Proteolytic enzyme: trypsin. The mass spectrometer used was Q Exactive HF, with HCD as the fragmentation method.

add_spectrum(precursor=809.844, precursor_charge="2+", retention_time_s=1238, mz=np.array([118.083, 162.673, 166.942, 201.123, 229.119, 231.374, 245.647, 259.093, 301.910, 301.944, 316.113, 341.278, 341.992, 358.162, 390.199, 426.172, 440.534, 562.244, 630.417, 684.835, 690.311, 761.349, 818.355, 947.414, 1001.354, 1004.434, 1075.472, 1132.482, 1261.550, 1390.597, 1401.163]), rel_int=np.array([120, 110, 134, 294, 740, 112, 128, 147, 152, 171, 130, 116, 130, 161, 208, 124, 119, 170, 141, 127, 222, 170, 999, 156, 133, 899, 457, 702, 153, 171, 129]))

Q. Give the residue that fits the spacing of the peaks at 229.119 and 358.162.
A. Gap: 129.043 | Match: glutamate (E) | Residue mass: 129.043

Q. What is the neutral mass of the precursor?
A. By the relation M = (m/z − 1.00728) × 2, M is 1617.673 Da.

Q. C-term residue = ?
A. The residue is lysine (K).

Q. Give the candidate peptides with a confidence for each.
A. VEEEGAGEGAGAGDGADK (0.99)

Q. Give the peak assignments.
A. 201.123 a2 | 229.119 b2 | 259.093 int EE | 316.113 int EEG | 358.162 b3 | 390.199 y4 | 562.244 y6 | 690.311 y8 | 761.349 y9 | 818.355 y10 | 947.414 y11 | 1004.434 y12 | 1075.472 y13 | 1132.482 y14 | 1261.550 y15 | 1390.597 y16

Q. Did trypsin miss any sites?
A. No.

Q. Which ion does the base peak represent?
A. m/z: 818.355 | Ion: y10 | Description: the last 10 residues (GAGAGDGADK), charge 1+

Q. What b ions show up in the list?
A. b2 and b3.